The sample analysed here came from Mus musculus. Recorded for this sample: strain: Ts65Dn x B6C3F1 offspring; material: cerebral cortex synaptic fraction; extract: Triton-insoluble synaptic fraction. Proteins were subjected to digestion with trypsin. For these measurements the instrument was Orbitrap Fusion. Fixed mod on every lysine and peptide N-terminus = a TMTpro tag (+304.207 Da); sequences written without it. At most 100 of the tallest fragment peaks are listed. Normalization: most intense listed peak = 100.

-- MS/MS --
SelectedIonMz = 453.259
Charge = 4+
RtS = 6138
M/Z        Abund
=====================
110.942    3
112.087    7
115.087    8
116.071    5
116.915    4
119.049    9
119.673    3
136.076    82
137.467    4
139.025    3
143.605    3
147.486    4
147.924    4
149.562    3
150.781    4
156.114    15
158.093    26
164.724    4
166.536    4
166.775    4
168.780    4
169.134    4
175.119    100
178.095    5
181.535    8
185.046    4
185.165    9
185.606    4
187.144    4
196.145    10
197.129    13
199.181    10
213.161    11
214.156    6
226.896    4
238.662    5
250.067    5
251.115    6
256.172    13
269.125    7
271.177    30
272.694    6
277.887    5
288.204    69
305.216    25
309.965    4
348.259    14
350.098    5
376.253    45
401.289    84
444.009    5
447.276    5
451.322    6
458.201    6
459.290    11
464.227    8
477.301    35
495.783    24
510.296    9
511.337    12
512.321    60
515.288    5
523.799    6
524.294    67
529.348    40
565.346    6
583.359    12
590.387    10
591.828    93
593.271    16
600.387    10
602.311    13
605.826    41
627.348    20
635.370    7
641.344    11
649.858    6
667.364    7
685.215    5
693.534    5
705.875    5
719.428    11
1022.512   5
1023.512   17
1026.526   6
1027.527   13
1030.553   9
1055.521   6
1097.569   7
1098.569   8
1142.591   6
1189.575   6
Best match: ATIERDGYAQILR (almost certain, 99%)
Modified residues: only the fixed ones
Formula: C73[13C]7H133N21[15N]2O24
Intensity explained: 63%
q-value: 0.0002
Protein match: Aconitate hydratase, mitochondrial (Aco2, Q99KI0)
Taxon: Mus musculus
Order not shown by the fragments: R5-D6
Marked peaks:
175.119 y1
288.204 y2
401.289 y3
529.348 y4
600.387 y5
667.364 y11^2
376.253 b1
477.301 b2
590.387 b3
719.428 b4
495.783 b6^2
524.294 b7^2
605.826 b8^2
641.344 b9^2
158.093 y1-NH3
271.177 y2-NH3
511.337 y4-H2O
512.321 y4-NH3
583.359 y5-NH3
602.311 y10-NH3^2
459.290 b2-H2O
1030.553 b7-NH3
515.288 b7-H2O^2
348.259 a1
458.201 ERDG internal
112.087 R-NH3 immonium
136.076 Y immonium
305.216 cleaved tag